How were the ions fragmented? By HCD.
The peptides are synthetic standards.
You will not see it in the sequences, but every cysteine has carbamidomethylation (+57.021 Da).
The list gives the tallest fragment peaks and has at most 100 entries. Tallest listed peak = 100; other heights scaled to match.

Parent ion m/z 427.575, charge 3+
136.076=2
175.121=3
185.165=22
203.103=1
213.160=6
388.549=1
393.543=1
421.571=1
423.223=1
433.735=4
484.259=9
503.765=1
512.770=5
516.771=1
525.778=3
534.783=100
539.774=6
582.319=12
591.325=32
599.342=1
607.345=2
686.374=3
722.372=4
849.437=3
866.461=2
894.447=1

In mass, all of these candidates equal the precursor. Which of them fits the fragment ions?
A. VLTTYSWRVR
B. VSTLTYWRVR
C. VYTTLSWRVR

Chosen: A (VLTTYSWRVR). Tally of matched b and y ions: 7 for A, 2 for B and 2 for C.

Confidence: 99%
Explained peaks:
534.783  y8 2+
591.325  y9 2+
185.165  a2
582.319  y9-H2O 2+
484.259  y7 2+
213.160  b2
433.735  y6 2+
525.778  y8-H2O 2+
686.374  y5-NH3
849.437  y6-NH3
175.121  y1
136.076  Y immonium
866.461  y6
203.103  internal TT
599.342  y4-NH3
421.571  parent-H2O 3+